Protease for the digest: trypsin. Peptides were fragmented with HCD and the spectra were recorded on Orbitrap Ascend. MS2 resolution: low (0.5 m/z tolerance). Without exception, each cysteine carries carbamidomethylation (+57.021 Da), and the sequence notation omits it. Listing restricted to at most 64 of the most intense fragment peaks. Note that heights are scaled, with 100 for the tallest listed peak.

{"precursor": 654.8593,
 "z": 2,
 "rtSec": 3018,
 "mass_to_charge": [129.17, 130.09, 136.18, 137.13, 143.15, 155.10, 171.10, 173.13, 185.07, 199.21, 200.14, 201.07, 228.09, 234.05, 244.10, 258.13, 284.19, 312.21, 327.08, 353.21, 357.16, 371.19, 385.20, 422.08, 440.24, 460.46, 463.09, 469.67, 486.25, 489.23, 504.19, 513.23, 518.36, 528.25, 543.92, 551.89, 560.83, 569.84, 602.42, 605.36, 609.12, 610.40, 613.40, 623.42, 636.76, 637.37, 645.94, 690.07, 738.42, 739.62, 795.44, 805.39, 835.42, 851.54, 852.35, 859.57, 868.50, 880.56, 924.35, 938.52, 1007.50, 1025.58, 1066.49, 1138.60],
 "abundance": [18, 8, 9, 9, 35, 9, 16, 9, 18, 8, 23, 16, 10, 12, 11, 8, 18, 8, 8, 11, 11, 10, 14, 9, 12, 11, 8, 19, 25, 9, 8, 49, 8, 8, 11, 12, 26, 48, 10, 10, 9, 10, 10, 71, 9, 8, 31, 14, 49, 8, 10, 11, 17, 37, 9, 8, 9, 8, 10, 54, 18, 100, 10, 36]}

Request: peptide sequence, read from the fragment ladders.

With m/z 654.8593 and charge 2+, the precursor has a neutral mass of 1307.704 Da.

The y ions, taken from the C-terminus, build up from water plus a proton (19.018):
y 185.07: +166.05 = a gap, left open
y 385.20: +200.13 = possibly A + E, or L/I + S, or T + V (order not shown)
y 486.25: +101.05 = T
y 623.42: +137.17 = H
y 738.42: +115.00 = D
y 851.54: +113.12 = L/I
y 938.52: +86.98 = S
y 1025.58: +87.06 = S
y 1138.60: +113.02 = L/I
Going from the last y ion to the whole peptide (MH+): 170.11 = possibly A + V, or G + L/I (order not shown)

b series, N-terminal residue first, counted from a proton (1.007):
b2 171.10: +170.09 = possibly A + V, or G + L/I (order not shown)
b3 284.19: +113.09 = L/I
b4 371.19: +87.00 = S
b 924.35: +553.16 = a gap, left open
Subtracting water and the last b ion from MH+: 366.35 = a gap, left open

Sequence with mass gaps: <gap 170.09>LSSLDHT<gap 200.13><gap 166.05>. Mass does not tell L from I, so L stands for either.

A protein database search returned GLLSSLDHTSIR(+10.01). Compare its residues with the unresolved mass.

170.09 Da is GL, whose residues add up to 170.106.
200.13 Da is SI, whose residues add up to 200.116.
166.05 Da is R(+10.01), whose residues add up to 166.109.
Calculated mass 1307.707 Da; observed 1307.704 Da.

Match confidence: 0.99
Fragment assignments:
185.07: y1
385.20: y3
486.25: y4
623.42: y5
738.42: y6
851.54: y7
938.52: y8
1025.58: y9
513.23: y9^2+
1138.60: y10
569.84: y10^2+
171.10: b2
284.19: b3
371.19: b4
924.35: b9
605.36: y5-H2O
1007.50: y9-H2O
353.21: b4-H2O
440.24: b5-H2O
805.39: b8-H2O
143.15: a2
795.44: a8
645.94: p-H2O^2+
852.35: y7 13C